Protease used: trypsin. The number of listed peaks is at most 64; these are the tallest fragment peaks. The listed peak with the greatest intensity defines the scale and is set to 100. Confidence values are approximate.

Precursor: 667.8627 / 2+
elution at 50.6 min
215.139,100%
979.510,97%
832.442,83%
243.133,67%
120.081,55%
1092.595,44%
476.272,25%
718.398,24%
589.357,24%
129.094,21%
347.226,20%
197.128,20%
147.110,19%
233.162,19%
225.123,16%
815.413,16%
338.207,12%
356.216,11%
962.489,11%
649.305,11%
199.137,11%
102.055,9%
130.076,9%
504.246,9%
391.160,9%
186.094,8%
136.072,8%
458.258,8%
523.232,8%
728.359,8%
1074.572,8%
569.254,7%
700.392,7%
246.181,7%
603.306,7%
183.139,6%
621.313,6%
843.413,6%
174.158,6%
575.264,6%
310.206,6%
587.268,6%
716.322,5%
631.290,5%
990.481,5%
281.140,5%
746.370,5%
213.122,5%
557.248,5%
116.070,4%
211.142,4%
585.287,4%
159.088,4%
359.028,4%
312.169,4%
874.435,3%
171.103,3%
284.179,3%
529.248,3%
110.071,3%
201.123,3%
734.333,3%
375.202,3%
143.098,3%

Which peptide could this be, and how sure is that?
ELLFNEIETVK - almost certain

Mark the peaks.
a2	215.139
y8	979.510
y7	832.442
b2	243.133
imm F	120.081
y9	1092.595
y4	476.272
y6	718.398
y5	589.357
y3	347.226
b2-H2O	225.123
y7-NH3	815.413
b3-H2O	338.207
b3	356.216
y8-NH3	962.489
a1	102.055
internal LFNE	504.246
internal FNE	391.160
y4-H2O	458.258
b6-H2O	728.359
y6-H2O	700.392
y2	246.181
b6	746.370
internal TV	201.123
internal LFN	375.202

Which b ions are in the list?
b2, b3 and b6.

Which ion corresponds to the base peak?
m/z 215.139 is due to a2, that is, the first 2 residues (EL), charge 1+, minus CO.

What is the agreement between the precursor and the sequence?
Referenced to the computed m/z of 667.8637, the error is -1.6 ppm.